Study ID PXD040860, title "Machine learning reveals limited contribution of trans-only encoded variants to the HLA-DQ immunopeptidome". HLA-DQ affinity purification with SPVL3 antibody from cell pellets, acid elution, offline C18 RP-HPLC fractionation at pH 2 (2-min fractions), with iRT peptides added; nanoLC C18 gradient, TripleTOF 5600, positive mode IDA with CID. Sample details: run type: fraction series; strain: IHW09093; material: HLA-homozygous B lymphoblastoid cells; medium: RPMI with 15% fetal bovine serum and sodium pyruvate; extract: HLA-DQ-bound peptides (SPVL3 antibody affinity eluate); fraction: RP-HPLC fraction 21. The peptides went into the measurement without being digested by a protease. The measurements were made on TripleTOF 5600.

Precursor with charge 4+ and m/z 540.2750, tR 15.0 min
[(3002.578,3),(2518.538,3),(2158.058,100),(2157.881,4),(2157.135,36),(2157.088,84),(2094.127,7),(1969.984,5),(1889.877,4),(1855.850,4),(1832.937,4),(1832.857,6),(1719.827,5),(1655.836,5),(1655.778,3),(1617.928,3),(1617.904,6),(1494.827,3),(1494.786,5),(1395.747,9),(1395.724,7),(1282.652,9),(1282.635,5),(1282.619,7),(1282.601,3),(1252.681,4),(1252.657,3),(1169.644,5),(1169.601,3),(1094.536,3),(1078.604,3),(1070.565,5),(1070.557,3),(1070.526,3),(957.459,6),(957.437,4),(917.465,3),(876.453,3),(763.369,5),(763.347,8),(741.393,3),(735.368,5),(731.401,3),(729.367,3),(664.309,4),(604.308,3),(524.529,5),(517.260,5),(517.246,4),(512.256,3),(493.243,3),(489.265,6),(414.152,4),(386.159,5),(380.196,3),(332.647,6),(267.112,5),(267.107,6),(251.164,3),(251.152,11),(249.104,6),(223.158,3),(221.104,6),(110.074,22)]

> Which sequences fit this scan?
{"IHEHM[Oxidation]VITDRIENIDHLG": "99%"}

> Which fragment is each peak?
2158.058 -> prec, 110.074 -> imm(H), 251.152 -> b2, 763.347 -> b6, 1395.724 -> y12, 221.104 -> y4^2, 1832.857 -> b15, 489.265 -> b8^2, 332.647 -> b5^2, 1494.786 -> y13, 1969.984 -> b16, 1282.635 -> y11, 735.368 -> a6, 664.309 -> b5, 1889.877 -> y16-H2O, 517.246 -> b4, 380.196 -> b3, 876.453 -> b7, 223.158 -> a2

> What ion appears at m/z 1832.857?
You are looking at b15 at m/z 1832.857, which corresponds to the first 15 residues (IHEHMVITDRIENID), charge 1+.

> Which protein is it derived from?
Integral membrane protein 2B (ITM2B, Q9Y287), residues 199 to 216.

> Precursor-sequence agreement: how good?
A theoretical m/z of 540.2732 puts the error at +3.3 ppm.